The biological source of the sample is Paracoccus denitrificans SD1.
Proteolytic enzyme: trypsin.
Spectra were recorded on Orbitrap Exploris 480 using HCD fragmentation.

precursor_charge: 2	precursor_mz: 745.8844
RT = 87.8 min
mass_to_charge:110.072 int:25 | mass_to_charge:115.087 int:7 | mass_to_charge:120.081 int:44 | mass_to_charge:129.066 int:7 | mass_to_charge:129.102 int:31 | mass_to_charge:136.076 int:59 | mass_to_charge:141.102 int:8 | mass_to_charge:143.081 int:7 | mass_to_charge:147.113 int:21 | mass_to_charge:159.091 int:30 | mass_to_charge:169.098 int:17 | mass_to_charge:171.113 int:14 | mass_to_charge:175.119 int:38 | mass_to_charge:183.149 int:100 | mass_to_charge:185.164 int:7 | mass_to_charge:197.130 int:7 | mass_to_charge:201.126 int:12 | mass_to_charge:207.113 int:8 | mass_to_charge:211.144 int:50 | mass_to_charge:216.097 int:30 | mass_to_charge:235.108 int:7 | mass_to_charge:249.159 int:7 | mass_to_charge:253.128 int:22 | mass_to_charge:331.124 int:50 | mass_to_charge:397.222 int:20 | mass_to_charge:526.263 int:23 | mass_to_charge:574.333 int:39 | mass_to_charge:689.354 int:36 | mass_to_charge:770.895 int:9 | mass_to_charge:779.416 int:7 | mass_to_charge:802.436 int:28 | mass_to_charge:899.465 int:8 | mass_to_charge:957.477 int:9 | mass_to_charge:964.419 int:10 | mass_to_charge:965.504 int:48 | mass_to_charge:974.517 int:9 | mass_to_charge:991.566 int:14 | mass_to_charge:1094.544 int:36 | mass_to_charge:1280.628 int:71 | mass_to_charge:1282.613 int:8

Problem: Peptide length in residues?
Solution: The peptide has 13 residues.

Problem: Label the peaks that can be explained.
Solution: 175.12 is y1 | 574.33 is y6 | 689.35 is y7 | 802.44 is y8 | 965.50 is y9 | 1094.54 is y10 | 1280.63 is y11 | 211.14 is b2 | 397.22 is b3 | 526.26 is b4 | 183.15 is a2 | 129.07 is internal-GA | 171.11 is internal-IG | 136.08 is immonium Y | 159.09 is immonium W

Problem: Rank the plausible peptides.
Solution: PIWEYLDGAIGTR
Match probability: 99%

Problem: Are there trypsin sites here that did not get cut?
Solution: No missed sites.

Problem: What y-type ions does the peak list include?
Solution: y1, y6, y7, y8, y9, y10 and y11.